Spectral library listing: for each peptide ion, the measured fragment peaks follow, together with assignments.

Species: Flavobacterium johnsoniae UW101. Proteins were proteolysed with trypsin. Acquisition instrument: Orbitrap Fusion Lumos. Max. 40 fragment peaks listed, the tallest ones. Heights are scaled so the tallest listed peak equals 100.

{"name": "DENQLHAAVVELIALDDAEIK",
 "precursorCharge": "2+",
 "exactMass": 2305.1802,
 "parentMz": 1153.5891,
 "moz": [185.127,209.102,243.107,245.075,260.195,316.112,359.117,371.227,376.144,379.206,415.180,460.274,487.176,575.300,600.259,603.788,660.329,690.326,692.296,709.321,720.400,737.317,780.359,803.410,808.353,833.482,874.445,879.390,978.458,987.529,1077.524,1100.611,1206.566,1229.652,1319.651,1328.717,1428.791,1432.734,1498.825,1569.860],
 "int": [19,22,42,25,51,21,31,24,37,23,18,43,73,36,47,30,27,27,19,35,26,89,21,33,88,25,52,100,83,24,42,22,84,23,72,30,18,31,26,26],
 "ann": ["internal IA","internal HA","internal NQ","b2","y2","internal DAE","b3","y3-H2O","","internal QLH","internal ALDD","y4","b4","y5","b5","b11(2+)","b12(2+)","y6","","a6","","b6","a7","y7","b7","","y8","b8","b9","y9","b10","y10","b11","y11","b12","y12","","b13","y14","y15"]}
Conf.: 0.99